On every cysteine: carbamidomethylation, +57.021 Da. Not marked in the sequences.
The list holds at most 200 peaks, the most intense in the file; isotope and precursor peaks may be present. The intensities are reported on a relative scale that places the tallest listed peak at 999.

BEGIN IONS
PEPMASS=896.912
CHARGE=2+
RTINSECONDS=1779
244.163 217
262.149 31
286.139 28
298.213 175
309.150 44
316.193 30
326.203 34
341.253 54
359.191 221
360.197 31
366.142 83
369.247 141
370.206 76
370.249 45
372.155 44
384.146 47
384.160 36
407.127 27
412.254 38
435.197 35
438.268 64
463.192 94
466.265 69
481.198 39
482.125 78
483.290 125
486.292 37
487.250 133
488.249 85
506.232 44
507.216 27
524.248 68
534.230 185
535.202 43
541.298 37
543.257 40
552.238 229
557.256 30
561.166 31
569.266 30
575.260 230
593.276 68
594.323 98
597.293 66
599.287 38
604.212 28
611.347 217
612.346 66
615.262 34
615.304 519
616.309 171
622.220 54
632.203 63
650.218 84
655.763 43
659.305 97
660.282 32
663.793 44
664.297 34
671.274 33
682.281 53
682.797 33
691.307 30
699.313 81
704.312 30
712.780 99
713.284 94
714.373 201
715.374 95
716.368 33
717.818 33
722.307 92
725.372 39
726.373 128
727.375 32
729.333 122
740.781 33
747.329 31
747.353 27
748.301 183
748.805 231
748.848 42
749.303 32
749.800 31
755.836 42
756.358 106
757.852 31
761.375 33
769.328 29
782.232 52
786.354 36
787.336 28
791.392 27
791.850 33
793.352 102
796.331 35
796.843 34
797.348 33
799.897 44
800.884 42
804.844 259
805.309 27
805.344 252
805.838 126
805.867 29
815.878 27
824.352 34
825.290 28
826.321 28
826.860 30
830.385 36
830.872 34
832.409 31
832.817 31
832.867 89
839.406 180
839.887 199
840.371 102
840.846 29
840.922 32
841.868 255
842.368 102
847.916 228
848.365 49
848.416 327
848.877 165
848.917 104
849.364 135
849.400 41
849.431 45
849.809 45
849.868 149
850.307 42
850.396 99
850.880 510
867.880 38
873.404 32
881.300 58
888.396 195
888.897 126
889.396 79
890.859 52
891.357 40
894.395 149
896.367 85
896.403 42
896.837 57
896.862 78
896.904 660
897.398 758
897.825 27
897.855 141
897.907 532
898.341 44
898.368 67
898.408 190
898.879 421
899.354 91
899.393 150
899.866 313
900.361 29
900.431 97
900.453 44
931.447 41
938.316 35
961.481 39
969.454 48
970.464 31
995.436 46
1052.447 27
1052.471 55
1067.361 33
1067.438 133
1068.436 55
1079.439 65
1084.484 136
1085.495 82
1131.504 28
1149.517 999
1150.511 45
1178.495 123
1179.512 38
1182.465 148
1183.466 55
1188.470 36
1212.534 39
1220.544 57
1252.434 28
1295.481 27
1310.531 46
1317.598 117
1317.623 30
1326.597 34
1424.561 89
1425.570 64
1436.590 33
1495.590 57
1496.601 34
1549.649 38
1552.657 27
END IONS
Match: ALLANQDS(ph)GEVQQDPK (prob. 99%)
Calculated monoisotopic mass: 1791.8040 Da
Bonds covered: 12 of 15
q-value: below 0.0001
Neutral mass: 1791.809 Da
Order not fixed by the main ion series: A1-L2, G9-E10, P15-K16
Annotated peaks:
precursor++ M+1: 897.398
precursor++: 896.904
precursor++ M+2: 897.907
y5: 615.304
precursor-H3PO4++ M+1: 848.416
y14++: 804.844
y14++ M+1: 805.344
y13++ M+1: 748.805
precursor-H3PO4++: 847.916
y3: 359.191
b6: 611.347
y2: 244.163
y6: 714.373
precursor-NH3++: 888.396
precursor++ M+3: 898.408
y9++: 534.230
y13++: 748.301
b3: 298.213
y5 M+1: 616.309
y10: 1182.465
b4: 369.247
y10-H3PO4: 1084.484
y4: 487.250
y9: 1067.438
b7: 726.373
precursor-NH3++ M+1: 888.897
b5: 483.290
b11: 1178.495
precursor-H3PO4++ M+2: 848.917
y12++: 712.780
b6-NH3: 594.323
y6 M+1: 715.374
y12++ M+1: 713.284
y12: 1424.561
y4 M+1: 488.249
y10-H3PO4 M+1: 1085.495
y13-H3PO4++: 699.313
precursor-NH3++ M+2: 889.396
b5-NH3: 466.265
y5-H2O: 597.293
b6 M+1: 612.346
b10: 1079.439
y12 M+1: 1425.570
y13: 1495.590
y10 M+1: 1183.466
y9 M+1: 1068.436
a4: 341.253
y9-H3PO4: 969.454
y11: 1310.531
a11: 1150.511
b4 M+1: 370.249
y12-H3PO4++: 663.793
y8: 900.453
y11++: 655.763
y11-H3PO4: 1212.534
b14: 1549.649
internal-LLAN: 412.254
y14-NH3++: 796.331
y12-H3PO4++ M+1: 664.297
y12-H3PO4: 1326.597
y13 M+1: 1496.601
b7 M+1: 727.375
y13++ M+2: 749.303
y9-H3PO4 M+1: 970.464
y13++ M+3: 749.800
y3 M+1: 360.197
internal-GEV: 286.139

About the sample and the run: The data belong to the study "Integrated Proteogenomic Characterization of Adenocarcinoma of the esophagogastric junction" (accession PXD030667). Taxon: Homo sapiens. Proteolytic enzyme: trypsin. Instrument used: autoflex.